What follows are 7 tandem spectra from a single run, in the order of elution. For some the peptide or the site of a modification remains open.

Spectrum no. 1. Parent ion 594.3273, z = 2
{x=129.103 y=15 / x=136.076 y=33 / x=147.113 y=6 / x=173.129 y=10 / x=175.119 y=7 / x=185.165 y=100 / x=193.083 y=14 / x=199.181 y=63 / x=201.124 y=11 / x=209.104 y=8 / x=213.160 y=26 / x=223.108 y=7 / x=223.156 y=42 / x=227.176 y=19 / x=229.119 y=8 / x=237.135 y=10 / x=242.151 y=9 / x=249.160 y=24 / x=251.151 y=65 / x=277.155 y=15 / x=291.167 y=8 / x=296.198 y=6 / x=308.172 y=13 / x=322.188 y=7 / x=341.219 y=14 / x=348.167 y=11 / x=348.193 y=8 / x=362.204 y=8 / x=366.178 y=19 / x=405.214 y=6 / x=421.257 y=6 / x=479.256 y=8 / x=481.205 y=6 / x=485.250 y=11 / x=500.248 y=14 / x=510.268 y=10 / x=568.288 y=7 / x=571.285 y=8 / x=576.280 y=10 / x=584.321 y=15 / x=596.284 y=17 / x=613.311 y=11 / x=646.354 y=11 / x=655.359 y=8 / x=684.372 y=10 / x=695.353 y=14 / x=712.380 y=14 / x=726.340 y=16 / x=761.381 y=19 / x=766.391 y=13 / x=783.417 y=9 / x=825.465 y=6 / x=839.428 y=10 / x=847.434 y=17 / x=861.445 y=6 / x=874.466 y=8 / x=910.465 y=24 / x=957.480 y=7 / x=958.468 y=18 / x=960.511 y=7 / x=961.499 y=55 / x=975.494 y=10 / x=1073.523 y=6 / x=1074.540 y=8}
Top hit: VIQYLAHVASS
ID confidence: 0.99
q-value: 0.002
Annotated peaks:
{x=129.103 y=15 (unassigned) / x=136.076 y=33 (Imm-Y) / x=147.113 y=6 (unassigned) / x=173.129 y=10 (unassigned) / x=175.119 y=7 (unassigned) / x=185.165 y=100 (a(2)) / x=193.083 y=14 (y(2)) / x=199.181 y=63 (unassigned) / x=201.124 y=11 (unassigned) / x=209.104 y=8 (unassigned) / x=213.160 y=26 (b(2)) / x=223.108 y=7 (unassigned) / x=223.156 y=42 (unassigned) / x=227.176 y=19 (unassigned) / x=229.119 y=8 (unassigned) / x=237.135 y=10 (unassigned) / x=242.151 y=9 (unassigned) / x=249.160 y=24 (unassigned) / x=251.151 y=65 (unassigned) / x=277.155 y=15 (unassigned) / x=291.167 y=8 (unassigned) / x=296.198 y=6 (unassigned) / x=308.172 y=13 (internal AHV) / x=322.188 y=7 (internal LAH) / x=341.219 y=14 (b(3)) / x=348.167 y=11 (unassigned) / x=348.193 y=8 (internal YLA) / x=362.204 y=8 (unassigned) / x=366.178 y=19 (unassigned) / x=405.214 y=6 (internal IQY) / x=421.257 y=6 (internal LAHV) / x=479.256 y=8 (unassigned) / x=481.205 y=6 (unassigned) / x=485.250 y=11 (internal YLAH) / x=500.248 y=14 (y(5)) / x=510.268 y=10 (unassigned) / x=568.288 y=7 (unassigned) / x=571.285 y=8 (y(6)) / x=576.280 y=10 (unassigned) / x=584.321 y=15 (unassigned) / x=596.284 y=17 (unassigned) / x=613.311 y=11 (unassigned) / x=646.354 y=11 (unassigned) / x=655.359 y=8 (unassigned) / x=684.372 y=10 (y(7)) / x=695.353 y=14 (unassigned) / x=712.380 y=14 (unassigned) / x=726.340 y=16 (unassigned) / x=761.381 y=19 (unassigned) / x=766.391 y=13 (unassigned) / x=783.417 y=9 (unassigned) / x=825.465 y=6 (b(7)) / x=839.428 y=10 (unassigned) / x=847.434 y=17 (y(8)) / x=861.445 y=6 (unassigned) / x=874.466 y=8 (unassigned) / x=910.465 y=24 (unassigned) / x=957.480 y=7 (y(9)-18) / x=958.468 y=18 (y(9)-17) / x=960.511 y=7 (unassigned) / x=961.499 y=55 (unassigned) / x=975.494 y=10 (y(9)) / x=1073.523 y=6 (unassigned) / x=1074.540 y=8 (unassigned)}

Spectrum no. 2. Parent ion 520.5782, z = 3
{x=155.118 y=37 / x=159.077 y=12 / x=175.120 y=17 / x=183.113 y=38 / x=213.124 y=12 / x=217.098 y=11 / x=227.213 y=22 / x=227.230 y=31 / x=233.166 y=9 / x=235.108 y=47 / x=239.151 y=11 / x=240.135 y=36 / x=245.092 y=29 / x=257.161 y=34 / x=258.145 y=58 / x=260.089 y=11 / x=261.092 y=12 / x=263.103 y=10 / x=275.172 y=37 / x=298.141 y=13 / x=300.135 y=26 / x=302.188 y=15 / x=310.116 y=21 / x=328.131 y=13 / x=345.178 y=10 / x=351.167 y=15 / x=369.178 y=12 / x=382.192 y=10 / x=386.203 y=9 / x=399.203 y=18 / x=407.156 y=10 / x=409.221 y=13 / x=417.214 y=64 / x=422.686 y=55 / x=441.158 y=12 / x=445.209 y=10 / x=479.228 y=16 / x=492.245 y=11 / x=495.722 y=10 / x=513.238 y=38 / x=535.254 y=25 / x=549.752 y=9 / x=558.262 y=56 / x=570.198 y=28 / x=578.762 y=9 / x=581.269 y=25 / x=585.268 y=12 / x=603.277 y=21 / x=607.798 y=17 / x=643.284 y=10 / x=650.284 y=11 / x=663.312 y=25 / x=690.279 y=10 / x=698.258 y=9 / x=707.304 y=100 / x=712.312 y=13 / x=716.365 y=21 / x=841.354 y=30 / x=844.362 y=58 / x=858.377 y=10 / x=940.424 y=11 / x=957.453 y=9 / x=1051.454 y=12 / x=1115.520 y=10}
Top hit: DFT[Dehydrated]VSALHGDMEQK
ID confidence: 0.60
Competing matches: D[Dehydrated]FTVSALHGDMEQK (0.25)
Species: Danio rerio
Annotated peaks, taking the likeliest candidate:
{x=155.118 y=37 (internal T[Dehydrated]V-28) / x=159.077 y=12 (internal SA) / x=175.120 y=17 (unassigned) / x=183.113 y=38 (internal T[Dehydrated]V) / x=213.124 y=12 (unassigned) / x=217.098 y=11 (unassigned) / x=227.213 y=22 (unassigned) / x=227.230 y=31 (unassigned) / x=233.166 y=9 (unassigned) / x=235.108 y=47 (a(2)) / x=239.151 y=11 (unassigned) / x=240.135 y=36 (unassigned) / x=245.092 y=29 (b(2)-18) / x=257.161 y=34 (y(2)-18) / x=258.145 y=58 (y(2)-17) / x=260.089 y=11 (unassigned) / x=261.092 y=12 (internal ME) / x=263.103 y=10 (b(2)) / x=275.172 y=37 (y(2)) / x=298.141 y=13 (unassigned) / x=300.135 y=26 (unassigned) / x=302.188 y=15 (unassigned) / x=310.116 y=21 (internal HGD) / x=328.131 y=13 (b(3)-18) / x=345.178 y=10 (unassigned) / x=351.167 y=15 (unassigned) / x=369.178 y=12 (unassigned) / x=382.192 y=10 (unassigned) / x=386.203 y=9 (y(3)-18) / x=399.203 y=18 (unassigned) / x=407.156 y=10 (unassigned) / x=409.221 y=13 (internal SALH) / x=417.214 y=64 (a(4)) / x=422.686 y=55 (y(7)(2+)) / x=441.158 y=12 (internal HGDM) / x=445.209 y=10 (b(4)) / x=479.228 y=16 (y(8)(2+)) / x=492.245 y=11 (unassigned) / x=495.722 y=10 (unassigned) / x=513.238 y=38 (b(10)(2+)) / x=535.254 y=25 (y(4)) / x=549.752 y=9 (y(10)-17(2+)) / x=558.262 y=56 (y(10)(2+)) / x=570.198 y=28 (unassigned) / x=578.762 y=9 (b(11)(2+)) / x=581.269 y=25 (unassigned) / x=585.268 y=12 (b(6)-18) / x=603.277 y=21 (b(6)) / x=607.798 y=17 (y(11)(2+)) / x=643.284 y=10 (b(12)(2+)) / x=650.284 y=11 (y(5)) / x=663.312 y=25 (unassigned) / x=690.279 y=10 (y(6)-17) / x=698.258 y=9 (unassigned) / x=707.304 y=100 (y(6)) / x=712.312 y=13 (unassigned) / x=716.365 y=21 (b(7)) / x=841.354 y=30 (unassigned) / x=844.362 y=58 (y(7)) / x=858.377 y=10 (unassigned) / x=940.424 y=11 (y(8)-17) / x=957.453 y=9 (y(8)) / x=1051.454 y=12 (unassigned) / x=1115.520 y=10 (y(10))}

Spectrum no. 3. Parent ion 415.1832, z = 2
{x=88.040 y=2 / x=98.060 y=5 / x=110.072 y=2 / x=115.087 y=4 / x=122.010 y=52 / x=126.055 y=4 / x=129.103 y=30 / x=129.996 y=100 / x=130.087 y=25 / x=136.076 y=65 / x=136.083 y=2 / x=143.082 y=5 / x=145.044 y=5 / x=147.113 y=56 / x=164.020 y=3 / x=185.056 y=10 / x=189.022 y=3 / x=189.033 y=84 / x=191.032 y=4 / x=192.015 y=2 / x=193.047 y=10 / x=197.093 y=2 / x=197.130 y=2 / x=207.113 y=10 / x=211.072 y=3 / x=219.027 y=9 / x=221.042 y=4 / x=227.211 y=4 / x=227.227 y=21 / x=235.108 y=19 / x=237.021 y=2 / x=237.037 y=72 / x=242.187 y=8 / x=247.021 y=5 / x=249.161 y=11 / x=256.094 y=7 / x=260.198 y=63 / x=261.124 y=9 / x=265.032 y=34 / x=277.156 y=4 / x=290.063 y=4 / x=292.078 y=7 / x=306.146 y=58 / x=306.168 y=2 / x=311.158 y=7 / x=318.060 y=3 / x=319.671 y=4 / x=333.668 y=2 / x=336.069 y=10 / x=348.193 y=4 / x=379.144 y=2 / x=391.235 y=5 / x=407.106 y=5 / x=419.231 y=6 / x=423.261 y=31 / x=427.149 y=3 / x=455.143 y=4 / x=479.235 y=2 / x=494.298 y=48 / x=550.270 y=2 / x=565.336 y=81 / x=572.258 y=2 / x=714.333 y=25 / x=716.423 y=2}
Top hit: N[+0.9840]C[+45.9877]AAYLK
ID confidence: 0.90
Annotated peaks:
{x=88.040 y=2 (a(1)) / x=98.060 y=5 (unassigned) / x=110.072 y=2 (unassigned) / x=115.087 y=4 (internal AA-28) / x=122.010 y=52 (unassigned) / x=126.055 y=4 (unassigned) / x=129.103 y=30 (y(1)-18) / x=129.996 y=100 (unassigned) / x=130.087 y=25 (y(1)-17) / x=136.076 y=65 (Imm-Y) / x=136.083 y=2 (unassigned) / x=143.082 y=5 (internal AA) / x=145.044 y=5 (unassigned) / x=147.113 y=56 (y(1)) / x=164.020 y=3 (unassigned) / x=185.056 y=10 (unassigned) / x=189.022 y=3 (unassigned) / x=189.033 y=84 (unassigned) / x=191.032 y=4 (unassigned) / x=192.015 y=2 (unassigned) / x=193.047 y=10 (internal C[+45.9877]A-28) / x=197.093 y=2 (unassigned) / x=197.130 y=2 (unassigned) / x=207.113 y=10 (internal AY-28) / x=211.072 y=3 (unassigned) / x=219.027 y=9 (unassigned) / x=221.042 y=4 (internal C[+45.9877]A) / x=227.211 y=4 (unassigned) / x=227.227 y=21 (unassigned) / x=235.108 y=19 (internal AY) / x=237.021 y=2 (unassigned) / x=237.037 y=72 (a(2)) / x=242.187 y=8 (y(2)-18) / x=247.021 y=5 (b(2)-18) / x=249.161 y=11 (internal YL-28) / x=256.094 y=7 (unassigned) / x=260.198 y=63 (y(2)) / x=261.124 y=9 (unassigned) / x=265.032 y=34 (b(2)) / x=277.156 y=4 (internal YL) / x=290.063 y=4 (unassigned) / x=292.078 y=7 (internal C[+45.9877]AA) / x=306.146 y=58 (internal AAY) / x=306.168 y=2 (unassigned) / x=311.158 y=7 (unassigned) / x=318.060 y=3 (b(3)-18) / x=319.671 y=4 (unassigned) / x=333.668 y=2 (unassigned) / x=336.069 y=10 (b(3)) / x=348.193 y=4 (internal AYL) / x=379.144 y=2 (unassigned) / x=391.235 y=5 (unassigned) / x=407.106 y=5 (b(4)) / x=419.231 y=6 (internal AAYL) / x=423.261 y=31 (y(3)) / x=427.149 y=3 (unassigned) / x=455.143 y=4 (internal C[+45.9877]AAY) / x=479.235 y=2 (unassigned) / x=494.298 y=48 (y(4)) / x=550.270 y=2 (unassigned) / x=565.336 y=81 (y(5)) / x=572.258 y=2 (unassigned) / x=714.333 y=25 (y(6)) / x=716.423 y=2 (unassigned)}

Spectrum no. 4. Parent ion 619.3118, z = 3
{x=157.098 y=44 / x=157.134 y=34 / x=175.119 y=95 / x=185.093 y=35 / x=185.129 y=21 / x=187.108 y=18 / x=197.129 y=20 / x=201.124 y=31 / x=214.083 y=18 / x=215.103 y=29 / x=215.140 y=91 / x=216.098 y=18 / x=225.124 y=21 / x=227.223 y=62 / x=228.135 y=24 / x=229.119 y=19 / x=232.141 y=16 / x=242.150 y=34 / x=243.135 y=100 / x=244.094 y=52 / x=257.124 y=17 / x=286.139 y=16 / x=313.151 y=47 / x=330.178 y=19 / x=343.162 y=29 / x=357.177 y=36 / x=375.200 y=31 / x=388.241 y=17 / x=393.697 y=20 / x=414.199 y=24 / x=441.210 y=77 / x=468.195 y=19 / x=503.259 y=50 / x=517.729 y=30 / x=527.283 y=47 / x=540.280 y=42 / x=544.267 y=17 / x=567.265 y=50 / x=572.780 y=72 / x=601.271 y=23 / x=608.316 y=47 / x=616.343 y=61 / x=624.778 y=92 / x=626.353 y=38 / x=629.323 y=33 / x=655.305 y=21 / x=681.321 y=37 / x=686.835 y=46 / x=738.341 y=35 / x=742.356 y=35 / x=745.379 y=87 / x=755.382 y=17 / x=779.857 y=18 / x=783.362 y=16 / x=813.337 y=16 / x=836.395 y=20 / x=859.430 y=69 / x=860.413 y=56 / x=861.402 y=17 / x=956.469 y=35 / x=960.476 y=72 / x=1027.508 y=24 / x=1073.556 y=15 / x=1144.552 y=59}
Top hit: [Delta:H(2)C(2)]-SAQQVDQLTNELQAER
ID confidence: 0.85
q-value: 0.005; Species: Danio rerio
Annotated peaks:
{x=157.098 y=44 (a(2)) / x=157.134 y=34 (unassigned) / x=175.119 y=95 (y(1)) / x=185.093 y=35 (b(2)) / x=185.129 y=21 (unassigned) / x=187.108 y=18 (unassigned) / x=197.129 y=20 (unassigned) / x=201.124 y=31 (unassigned) / x=214.083 y=18 (unassigned) / x=215.103 y=29 (unassigned) / x=215.140 y=91 (unassigned) / x=216.098 y=18 (unassigned) / x=225.124 y=21 (unassigned) / x=227.223 y=62 (unassigned) / x=228.135 y=24 (unassigned) / x=229.119 y=19 (unassigned) / x=232.141 y=16 (unassigned) / x=242.150 y=34 (unassigned) / x=243.135 y=100 (unassigned) / x=244.094 y=52 (unassigned) / x=257.124 y=17 (unassigned) / x=286.139 y=16 (unassigned) / x=313.151 y=47 (b(3)) / x=330.178 y=19 (unassigned) / x=343.162 y=29 (internal QVD) / x=357.177 y=36 (internal DQL) / x=375.200 y=31 (y(3)) / x=388.241 y=17 (unassigned) / x=393.697 y=20 (unassigned) / x=414.199 y=24 (unassigned) / x=441.210 y=77 (b(4)) / x=468.195 y=19 (unassigned) / x=503.259 y=50 (y(4)) / x=517.729 y=30 (unassigned) / x=527.283 y=47 (unassigned) / x=540.280 y=42 (b(5)) / x=544.267 y=17 (unassigned) / x=567.265 y=50 (unassigned) / x=572.780 y=72 (unassigned) / x=601.271 y=23 (unassigned) / x=608.316 y=47 (unassigned) / x=616.343 y=61 (y(5)) / x=624.778 y=92 (unassigned) / x=626.353 y=38 (unassigned) / x=629.323 y=33 (unassigned) / x=655.305 y=21 (b(6)) / x=681.321 y=37 (unassigned) / x=686.835 y=46 (unassigned) / x=738.341 y=35 (unassigned) / x=742.356 y=35 (unassigned) / x=745.379 y=87 (y(6)) / x=755.382 y=17 (unassigned) / x=779.857 y=18 (unassigned) / x=783.362 y=16 (b(7)) / x=813.337 y=16 (unassigned) / x=836.395 y=20 (unassigned) / x=859.430 y=69 (y(7)) / x=860.413 y=56 (unassigned) / x=861.402 y=17 (unassigned) / x=956.469 y=35 (unassigned) / x=960.476 y=72 (y(8)) / x=1027.508 y=24 (unassigned) / x=1073.556 y=15 (y(9)) / x=1144.552 y=59 (unassigned)}

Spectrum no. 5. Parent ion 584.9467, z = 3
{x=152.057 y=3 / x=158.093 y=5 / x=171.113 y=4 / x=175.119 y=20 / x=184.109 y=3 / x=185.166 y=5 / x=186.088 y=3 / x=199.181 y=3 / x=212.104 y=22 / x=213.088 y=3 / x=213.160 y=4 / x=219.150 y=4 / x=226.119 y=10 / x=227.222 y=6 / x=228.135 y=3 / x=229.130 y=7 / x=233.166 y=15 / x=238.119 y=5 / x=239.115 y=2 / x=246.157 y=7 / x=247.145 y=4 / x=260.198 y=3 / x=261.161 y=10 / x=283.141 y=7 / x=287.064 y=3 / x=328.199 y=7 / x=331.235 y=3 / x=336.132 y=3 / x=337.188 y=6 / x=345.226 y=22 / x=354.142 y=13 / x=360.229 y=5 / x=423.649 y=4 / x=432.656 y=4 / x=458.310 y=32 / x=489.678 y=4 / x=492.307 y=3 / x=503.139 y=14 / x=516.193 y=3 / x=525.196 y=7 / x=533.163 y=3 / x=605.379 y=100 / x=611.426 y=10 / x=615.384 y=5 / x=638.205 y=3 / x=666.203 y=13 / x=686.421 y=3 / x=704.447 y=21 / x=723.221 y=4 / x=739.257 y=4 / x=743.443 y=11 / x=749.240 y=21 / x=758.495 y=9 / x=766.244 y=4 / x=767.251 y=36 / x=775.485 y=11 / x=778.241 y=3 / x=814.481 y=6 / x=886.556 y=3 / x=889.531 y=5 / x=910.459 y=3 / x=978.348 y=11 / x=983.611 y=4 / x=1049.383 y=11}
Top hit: N[+0.9840]THC[+45.9877]YTPNAVFIVAR
ID confidence: 0.90
Annotated peaks:
{x=152.057 y=3 (unassigned) / x=158.093 y=5 (y(1)-17) / x=171.113 y=4 (internal AV) / x=175.119 y=20 (y(1)) / x=184.109 y=3 (internal PN-28) / x=185.166 y=5 (internal IV-28) / x=186.088 y=3 (internal NA) / x=199.181 y=3 (unassigned) / x=212.104 y=22 (internal PN) / x=213.088 y=3 (unassigned) / x=213.160 y=4 (internal IV) / x=219.150 y=4 (internal VF-28) / x=226.119 y=10 (unassigned) / x=227.222 y=6 (unassigned) / x=228.135 y=3 (unassigned) / x=229.130 y=7 (y(2)-17) / x=233.166 y=15 (internal FI-28) / x=238.119 y=5 (unassigned) / x=239.115 y=2 (internal TH) / x=246.157 y=7 (y(2)) / x=247.145 y=4 (internal VF) / x=260.198 y=3 (unassigned) / x=261.161 y=10 (internal FI) / x=283.141 y=7 (internal PNA) / x=287.064 y=3 (internal HC[+45.9877]) / x=328.199 y=7 (y(3)-17) / x=331.235 y=3 (unassigned) / x=336.132 y=3 (b(3)-18) / x=337.188 y=6 (unassigned) / x=345.226 y=22 (y(3)) / x=354.142 y=13 (b(3)) / x=360.229 y=5 (internal VFI) / x=423.649 y=4 (b(7)-18(2+)) / x=432.656 y=4 (b(7)(2+)) / x=458.310 y=32 (y(4)) / x=489.678 y=4 (b(8)(2+)) / x=492.307 y=3 (unassigned) / x=503.139 y=14 (b(4)) / x=516.193 y=3 (b(9)-18(2+)) / x=525.196 y=7 (b(9)(2+)) / x=533.163 y=3 (unassigned) / x=605.379 y=100 (y(5)) / x=611.426 y=10 (unassigned) / x=615.384 y=5 (unassigned) / x=638.205 y=3 (a(5)) / x=666.203 y=13 (b(5)) / x=686.421 y=3 (unassigned) / x=704.447 y=21 (y(6)) / x=723.221 y=4 (unassigned) / x=739.257 y=4 (a(6)) / x=743.443 y=11 (unassigned) / x=749.240 y=21 (b(6)-18) / x=758.495 y=9 (unassigned) / x=766.244 y=4 (unassigned) / x=767.251 y=36 (b(6)) / x=775.485 y=11 (y(7)) / x=778.241 y=3 (unassigned) / x=814.481 y=6 (unassigned) / x=886.556 y=3 (unassigned) / x=889.531 y=5 (y(8)) / x=910.459 y=3 (unassigned) / x=978.348 y=11 (b(8)) / x=983.611 y=4 (unassigned) / x=1049.383 y=11 (b(9))}

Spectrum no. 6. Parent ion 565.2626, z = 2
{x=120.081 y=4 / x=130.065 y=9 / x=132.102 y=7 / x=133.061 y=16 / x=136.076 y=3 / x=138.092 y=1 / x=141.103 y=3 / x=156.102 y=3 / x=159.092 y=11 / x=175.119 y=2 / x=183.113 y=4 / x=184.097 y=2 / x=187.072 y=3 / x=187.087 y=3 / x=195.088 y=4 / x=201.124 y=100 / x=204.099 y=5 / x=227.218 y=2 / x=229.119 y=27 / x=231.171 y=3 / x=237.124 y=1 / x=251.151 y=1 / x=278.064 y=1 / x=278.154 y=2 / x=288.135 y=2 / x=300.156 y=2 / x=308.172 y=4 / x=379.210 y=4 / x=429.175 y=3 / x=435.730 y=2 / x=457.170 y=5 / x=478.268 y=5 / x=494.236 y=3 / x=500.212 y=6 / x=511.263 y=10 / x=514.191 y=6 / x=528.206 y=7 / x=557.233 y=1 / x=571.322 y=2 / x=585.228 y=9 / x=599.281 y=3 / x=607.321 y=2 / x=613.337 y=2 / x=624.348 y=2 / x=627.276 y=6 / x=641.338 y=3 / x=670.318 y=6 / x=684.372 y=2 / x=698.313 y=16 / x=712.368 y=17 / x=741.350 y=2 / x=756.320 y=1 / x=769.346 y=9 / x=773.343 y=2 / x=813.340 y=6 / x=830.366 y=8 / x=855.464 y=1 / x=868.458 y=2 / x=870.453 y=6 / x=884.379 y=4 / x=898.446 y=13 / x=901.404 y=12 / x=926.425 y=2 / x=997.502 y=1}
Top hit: DLAGC[+45.9877]IHGLAN
ID confidence: 0.90
Species: Danio rerio
Annotated peaks:
{x=120.081 y=4 (unassigned) / x=130.065 y=9 (unassigned) / x=132.102 y=7 (unassigned) / x=133.061 y=16 (y(1)) / x=136.076 y=3 (unassigned) / x=138.092 y=1 (unassigned) / x=141.103 y=3 (unassigned) / x=156.102 y=3 (unassigned) / x=159.092 y=11 (unassigned) / x=175.119 y=2 (unassigned) / x=183.113 y=4 (unassigned) / x=184.097 y=2 (unassigned) / x=187.072 y=3 (y(2)-17) / x=187.087 y=3 (unassigned) / x=195.088 y=4 (internal HG) / x=201.124 y=100 (a(2)) / x=204.099 y=5 (y(2)) / x=227.218 y=2 (unassigned) / x=229.119 y=27 (b(2)) / x=231.171 y=3 (unassigned) / x=237.124 y=1 (unassigned) / x=251.151 y=1 (internal IH) / x=278.064 y=1 (internal AGC[+45.9877]) / x=278.154 y=2 (unassigned) / x=288.135 y=2 (unassigned) / x=300.156 y=2 (b(3)) / x=308.172 y=4 (internal IHG) / x=379.210 y=4 (internal HGLA) / x=429.175 y=3 (unassigned) / x=435.730 y=2 (unassigned) / x=457.170 y=5 (internal GC[+45.9877]IH) / x=478.268 y=5 (unassigned) / x=494.236 y=3 (y(5)-17) / x=500.212 y=6 (unassigned) / x=511.263 y=10 (y(5)) / x=514.191 y=6 (unassigned) / x=528.206 y=7 (unassigned) / x=557.233 y=1 (unassigned) / x=571.322 y=2 (unassigned) / x=585.228 y=9 (unassigned) / x=599.281 y=3 (unassigned) / x=607.321 y=2 (y(6)-17) / x=613.337 y=2 (unassigned) / x=624.348 y=2 (y(6)) / x=627.276 y=6 (unassigned) / x=641.338 y=3 (unassigned) / x=670.318 y=6 (unassigned) / x=684.372 y=2 (unassigned) / x=698.313 y=16 (unassigned) / x=712.368 y=17 (unassigned) / x=741.350 y=2 (unassigned) / x=756.320 y=1 (b(7)) / x=769.346 y=9 (unassigned) / x=773.343 y=2 (y(7)) / x=813.340 y=6 (b(8)) / x=830.366 y=8 (y(8)) / x=855.464 y=1 (unassigned) / x=868.458 y=2 (unassigned) / x=870.453 y=6 (unassigned) / x=884.379 y=4 (y(9)-17) / x=898.446 y=13 (unassigned) / x=901.404 y=12 (y(9)) / x=926.425 y=2 (b(9)) / x=997.502 y=1 (unassigned)}

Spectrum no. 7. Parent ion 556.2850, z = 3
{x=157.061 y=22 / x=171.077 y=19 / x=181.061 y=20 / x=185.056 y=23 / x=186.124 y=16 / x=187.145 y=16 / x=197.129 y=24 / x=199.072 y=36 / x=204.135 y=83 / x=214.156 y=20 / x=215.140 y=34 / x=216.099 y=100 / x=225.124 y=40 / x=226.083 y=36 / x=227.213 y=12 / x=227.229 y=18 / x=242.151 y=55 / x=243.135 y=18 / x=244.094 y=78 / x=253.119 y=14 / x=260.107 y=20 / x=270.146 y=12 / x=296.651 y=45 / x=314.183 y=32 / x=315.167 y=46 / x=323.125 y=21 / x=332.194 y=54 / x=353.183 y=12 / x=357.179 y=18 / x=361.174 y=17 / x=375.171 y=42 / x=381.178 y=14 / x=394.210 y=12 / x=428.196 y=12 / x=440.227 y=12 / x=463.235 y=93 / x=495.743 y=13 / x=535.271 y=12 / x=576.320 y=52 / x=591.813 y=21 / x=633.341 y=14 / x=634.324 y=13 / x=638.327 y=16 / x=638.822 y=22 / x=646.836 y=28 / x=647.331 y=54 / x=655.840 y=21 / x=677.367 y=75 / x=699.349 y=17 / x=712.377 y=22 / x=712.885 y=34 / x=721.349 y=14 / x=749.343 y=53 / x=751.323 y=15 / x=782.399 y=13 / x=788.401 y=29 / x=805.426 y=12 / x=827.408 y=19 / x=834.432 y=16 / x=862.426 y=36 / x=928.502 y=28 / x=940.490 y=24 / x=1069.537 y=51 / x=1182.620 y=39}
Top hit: NELQIELQTLMQGK + a sodium ion in place of a proton (+21.982 Da) (site open)
ID confidence: 0.90
Species: Danio rerio
Annotated peaks:
{x=157.061 y=22 (unassigned) / x=171.077 y=19 (unassigned) / x=181.061 y=20 (unassigned) / x=185.056 y=23 (unassigned) / x=186.124 y=16 (y(2)-18) / x=187.145 y=16 (internal TL-28) / x=197.129 y=24 (internal TL-18) / x=199.072 y=36 (unassigned) / x=204.135 y=83 (y(2)) / x=214.156 y=20 (internal LQ-28) / x=215.140 y=34 (internal TL) / x=216.099 y=100 (a(2)) / x=225.124 y=40 (internal EL-18) / x=226.083 y=36 (b(2)-18) / x=227.213 y=12 (unassigned) / x=227.229 y=18 (unassigned) / x=242.151 y=55 (internal LQ) / x=243.135 y=18 (internal EL) / x=244.094 y=78 (b(2)) / x=253.119 y=14 (unassigned) / x=260.107 y=20 (internal MQ) / x=270.146 y=12 (unassigned) / x=296.651 y=45 (unassigned) / x=314.183 y=32 (y(3)-18) / x=315.167 y=46 (y(3)-17) / x=323.125 y=21 (unassigned) / x=332.194 y=54 (y(3)) / x=353.183 y=12 (unassigned) / x=357.179 y=18 (b(3)) / x=361.174 y=17 (unassigned) / x=375.171 y=42 (unassigned) / x=381.178 y=14 (unassigned) / x=394.210 y=12 (y(7)-18(2+)) / x=428.196 y=12 (unassigned) / x=440.227 y=12 (unassigned) / x=463.235 y=93 (y(4)) / x=495.743 y=13 (unassigned) / x=535.271 y=12 (y(9)(2+)) / x=576.320 y=52 (y(5)) / x=591.813 y=21 (y(10)(2+)) / x=633.341 y=14 (unassigned) / x=634.324 y=13 (unassigned) / x=638.327 y=16 (unassigned) / x=638.822 y=22 (unassigned) / x=646.836 y=28 (y(11)-18(2+)) / x=647.331 y=54 (y(11)-17(2+)) / x=655.840 y=21 (y(11)(2+)) / x=677.367 y=75 (y(6)) / x=699.349 y=17 (unassigned) / x=712.377 y=22 (unassigned) / x=712.885 y=34 (unassigned) / x=721.349 y=14 (a(6)) / x=749.343 y=53 (b(6)) / x=751.323 y=15 (unassigned) / x=782.399 y=13 (unassigned) / x=788.401 y=29 (y(7)-17) / x=805.426 y=12 (y(7)) / x=827.408 y=19 (unassigned) / x=834.432 y=16 (a(7)) / x=862.426 y=36 (b(7)) / x=928.502 y=28 (unassigned) / x=940.490 y=24 (unassigned) / x=1069.537 y=51 (y(9)) / x=1182.620 y=39 (y(10))}

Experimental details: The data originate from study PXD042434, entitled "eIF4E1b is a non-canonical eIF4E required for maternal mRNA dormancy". The biological material was derived from Danio rerio. The study asks how the germline-specific cap-binding protein eIF4E1b stores and represses maternal mRNAs in zebrafish. Interaction partners were identified by anti-GFP immunoprecipitation with mass spectrometry from oocytes and embryos expressing GFP-tagged eIF4E1b or eIF4E1c, with wild-type lysates as bead controls. TMT proteomics of embryo stages and proteomics of mutant gonads were also performed. Digest: trypsin. Fragmented using HCD.